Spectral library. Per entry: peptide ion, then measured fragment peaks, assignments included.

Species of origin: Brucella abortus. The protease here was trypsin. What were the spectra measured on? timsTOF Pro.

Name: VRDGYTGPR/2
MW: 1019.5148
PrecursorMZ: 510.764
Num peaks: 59
239.149 3 b_2-NH3
255.143 2 y_2-NH3
255.153 1
274.187 6
276.064 1
295.139 1
299.218 1
349.186 1
360.163 2
361.156 1
369.172 1
371.204 11 b_3
373.205 1
391.203 1
401.696 1
410.705 2
418.139 1
424.161 1
439.741 1
461.226 1 y_8^2+
466.222 1
470.742 1
471.729 2
477.234 1
481.235 1
487.767 1
495.188 1
501.236 1
502.229 1
502.761 3
514.209 1
532.203 1
533.267 1
542.271 1
547.298 1
561.301 1
591.282 3 b_5
609.302 1
616.275 2
631.308 1
650.328 12 y_6
671.374 1
674.348 1
677.310 2
693.318 2
719.352 6
731.339 1 b_7-H2O
748.337 2 y_7-NH3
749.368 3 b_7
751.387 2
765.353 13 y_7
767.407 1
768.422 1
798.421 1
890.400 1
893.351 1
904.424 1 y_8-NH3
976.514 3
1020.526 100 prec
P(correct): 0.99

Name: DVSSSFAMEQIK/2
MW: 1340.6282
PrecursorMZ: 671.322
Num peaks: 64
215.103 10 b_2
224.140 9
261.135 8
271.134 9
273.161 14
285.133 9
291.162 11
302.137 10 b_3
306.138 11
317.141 7
332.122 11
336.090 9
354.148 9
359.184 8
386.211 9
388.258 8 y_3
389.148 16 int. MEQ
406.167 7
458.189 9 b_5-H2O
460.193 17
463.214 10
470.169 8
488.288 10
495.262 10
504.239 11
517.226 15
523.247 8
527.247 9
545.277 8
560.228 8
561.218 9
570.284 11
574.273 9
592.297 7
595.284 12
605.249 18
605.259 7 b_6-H2O
607.233 16
639.335 8
644.297 11
648.337 32 y_5
653.255 9
653.808 18
669.033 9
673.296 9
673.353 14
676.282 10
703.348 7
719.375 76 y_6
720.337 15
757.403 8
801.409 12
806.418 17
848.432 8 y_7-H2O
849.415 7 y_7-NH3
866.443 89 y_7
936.379 9 b_9-H2O
945.530 19
953.442 13
953.471 46 y_8
986.487 17
1040.510 53 y_9
1127.543 100 y_10
1127.584 7
P(correct): 0.99

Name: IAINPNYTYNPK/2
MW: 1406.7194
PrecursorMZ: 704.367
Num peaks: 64
212.100 5
244.166 3 y_2
253.196 3
279.169 2
298.213 10 b_3
299.166 3
327.171 2
358.215 3 y_3
359.211 2
367.234 7
367.254 3
385.263 3
412.257 13 b_4
414.175 2
458.202 4
472.758 2
488.218 2
489.706 3
489.906 2
498.760 2
509.305 3 b_5
516.740 2
521.278 3 y_4
535.291 2
538.729 2
539.241 6
555.754 3
555.768 12 y_9^2+
585.683 2
592.339 4
602.287 3
604.324 2
622.317 3 y_5
623.318 3
630.799 2
633.331 2
639.315 4 y_11-NH3^2+
640.277 3
656.335 2
666.255 2
673.344 4
684.290 2
725.314 2
736.305 2
740.394 2
753.323 6 int. PNYTYN
785.376 3
785.388 6 y_6
786.419 2 b_7
867.360 2
899.426 2 y_7
901.432 3
996.478 100 y_8
1070.461 2
1092.497 8 y_9-H2O
1093.486 2 y_9-NH3
1110.474 3
1110.523 8 y_9
1111.503 4
1111.524 12
1123.498 2
1224.609 5
1391.703 3
1407.730 22 prec
P(correct): 0.99

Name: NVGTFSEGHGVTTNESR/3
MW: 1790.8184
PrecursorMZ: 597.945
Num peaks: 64
227.079 3
271.139 3 b_3
328.094 3
365.178 2
385.956 3
434.226 2
437.432 3
458.211 2
476.428 2
486.198 2
495.833 3
501.248 10 b_5-H2O
529.256 4 y_10^2+
529.744 4
539.255 3
541.243 3
543.216 3
548.528 2
551.912 4
563.595 3
564.253 5
567.587 3
579.236 3
583.260 3
586.274 3
586.922 4
590.257 2
592.624 5
593.755 2
594.273 7
621.290 3
637.293 8 y_12^2+
660.358 2
677.333 3
707.331 8 y_6
709.337 2
712.825 3
717.315 5 b_7-H2O
719.308 2
726.824 3
752.343 3 y_14-H2O^2+
761.345 4 y_14^2+
761.872 2
764.344 3
781.872 2
790.583 2
795.359 3
836.376 2
837.389 3
839.391 8 y_16^2+
845.881 6
863.363 2
863.414 10 y_8
912.408 2
938.411 2
967.423 9
1000.478 4 y_9
1079.459 2
1129.547 2
1420.647 25 y_13
1560.696 13 y_15-H2O
1578.722 100 y_15
1687.766 10
1773.802 15
P(correct): 0.99